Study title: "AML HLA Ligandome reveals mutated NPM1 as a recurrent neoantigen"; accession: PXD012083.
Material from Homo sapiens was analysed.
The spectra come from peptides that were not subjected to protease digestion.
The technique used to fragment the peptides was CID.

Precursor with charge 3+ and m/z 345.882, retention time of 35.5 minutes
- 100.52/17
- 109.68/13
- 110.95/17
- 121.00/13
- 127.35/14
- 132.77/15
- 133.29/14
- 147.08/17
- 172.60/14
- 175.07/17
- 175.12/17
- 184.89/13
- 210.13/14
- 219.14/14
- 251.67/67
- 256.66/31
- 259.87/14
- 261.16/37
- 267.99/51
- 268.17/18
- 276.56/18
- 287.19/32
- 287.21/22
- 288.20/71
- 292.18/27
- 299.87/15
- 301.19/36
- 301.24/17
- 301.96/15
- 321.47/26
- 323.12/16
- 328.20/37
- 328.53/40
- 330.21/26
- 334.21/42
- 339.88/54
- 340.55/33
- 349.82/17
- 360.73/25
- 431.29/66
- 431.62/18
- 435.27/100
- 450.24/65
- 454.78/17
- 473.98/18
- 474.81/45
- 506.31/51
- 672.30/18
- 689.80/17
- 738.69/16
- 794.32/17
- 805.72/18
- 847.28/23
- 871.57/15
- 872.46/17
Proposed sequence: SSKKVAFLR
Assignment confidence: firm, 99%
PTMs: none | Elemental formula: C47H82N14O12 | Calculated mass: 1034.6237 Da | Explained intensity: 35% | Bonds covered: 6 of 8 | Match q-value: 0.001 | Protein match: 28S rRNA (cytosine(4447)-C(5))-methyltransferase (NOP2, P46087) | Species: Homo sapiens
Ions assigned:
* 175.12 = y(1)
* 288.20 = y(2)
* 435.27 = y(3)
* 506.31 = y(4)
* 431.29 = y(7)^2+
* 474.81 = y(8)^2+
* 175.07 = b(2)
* 301.19 = b(6)^2+
* 256.66 = b(5)-18^2+
* 292.18 = b(6)-18^2+
* 147.08 = a(2)
* 339.88 = precursor-18^3+